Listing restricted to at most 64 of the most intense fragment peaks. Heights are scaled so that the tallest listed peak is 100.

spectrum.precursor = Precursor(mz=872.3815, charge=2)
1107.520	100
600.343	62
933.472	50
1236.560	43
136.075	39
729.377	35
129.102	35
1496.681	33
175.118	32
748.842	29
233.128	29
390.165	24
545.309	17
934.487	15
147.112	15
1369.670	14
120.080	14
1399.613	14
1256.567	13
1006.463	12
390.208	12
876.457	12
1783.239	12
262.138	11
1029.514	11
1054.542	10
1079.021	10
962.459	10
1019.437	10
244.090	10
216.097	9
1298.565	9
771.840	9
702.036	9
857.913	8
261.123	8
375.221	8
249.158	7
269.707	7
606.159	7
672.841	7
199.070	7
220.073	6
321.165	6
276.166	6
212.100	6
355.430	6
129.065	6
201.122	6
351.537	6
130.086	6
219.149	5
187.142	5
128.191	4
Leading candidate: C[+57.0215]SPYEC[+71.0371]GFEPIGSAR
Reliability: highly likely, 90%
Theoretical neutral mass: 1742.7392 Da
Error: +5.3 ppm
Backbone bonds with an ion: 10 of 14
Residues the ladder does not order: C1-S2, P10-I11, G12-A14
Assignments:
m/z 120.080: Imm-F
m/z 136.075: Imm-Y
m/z 175.118: y1
m/z 216.097: int(GSA)
m/z 220.073: a2
m/z 233.128: int(PY-CO)
m/z 261.123: int(PY)
m/z 390.165: int(PYE)
m/z 390.208: y4
m/z 600.343: y6
m/z 729.377: y7
m/z 748.842: y13++
m/z 876.457: y8
m/z 933.472: y9
m/z 1107.520: y10
m/z 1236.560: y11
m/z 1399.613: y12
m/z 1496.681: y13

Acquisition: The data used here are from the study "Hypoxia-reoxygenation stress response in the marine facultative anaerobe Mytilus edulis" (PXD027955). Material from Mytilus edulis was analysed. The sample: material: digestive gland mitochondria; extract: phosphoprotein enrichment; treatment: hypoxia-reoxygenation (10 min anoxia, 15 min reoxygenation). Cleavage enzyme: trypsin. What were the spectra measured on? Q Exactive.